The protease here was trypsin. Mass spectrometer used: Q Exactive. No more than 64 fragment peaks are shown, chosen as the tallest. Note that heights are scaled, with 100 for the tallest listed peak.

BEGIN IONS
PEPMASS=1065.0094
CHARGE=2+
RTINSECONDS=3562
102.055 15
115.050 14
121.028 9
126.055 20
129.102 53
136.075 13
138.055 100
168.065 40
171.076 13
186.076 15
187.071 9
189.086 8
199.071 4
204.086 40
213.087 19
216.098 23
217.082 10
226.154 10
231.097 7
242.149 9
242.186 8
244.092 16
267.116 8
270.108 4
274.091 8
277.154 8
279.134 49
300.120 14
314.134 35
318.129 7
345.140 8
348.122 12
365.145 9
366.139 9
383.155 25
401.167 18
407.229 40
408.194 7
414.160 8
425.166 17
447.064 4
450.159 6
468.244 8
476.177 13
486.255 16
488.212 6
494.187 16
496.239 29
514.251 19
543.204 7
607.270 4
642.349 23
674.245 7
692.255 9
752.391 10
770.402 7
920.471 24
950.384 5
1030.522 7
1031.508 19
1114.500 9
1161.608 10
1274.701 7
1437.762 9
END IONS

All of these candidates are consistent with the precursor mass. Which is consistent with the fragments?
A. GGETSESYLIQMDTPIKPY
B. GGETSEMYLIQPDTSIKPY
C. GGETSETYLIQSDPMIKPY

Answer: B (GGETSEMYLIQPDTSIKPY). Count of matched b and y ions: 5 for A, 10 for B and 5 for C.

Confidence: confident
Labelled peaks:
- imm(E), 102.055
- b2, 115.050
- imm(Y), 136.075
- a3, 216.098
- b3, 244.092
- y2, 279.134
- int(ETS-H2O), 300.120
- int(PDT), 314.134
- int(ETS), 318.129
- b4, 345.140
- int(SEM), 348.122
- int(PDTS), 401.167
- y3, 407.229
- int(MYL), 408.194
- b5-H2O, 414.160
- int(PDTSI), 514.251
- b6-H2O, 543.204
- int(PDTSIK), 642.349
- b7-H2O, 674.245
- b7, 692.255
- y8, 920.471
- b9-H2O, 950.384
- y9-H2O, 1030.522
- y9-NH3, 1031.508
- y10, 1161.608
- y11, 1274.701
- y12, 1437.762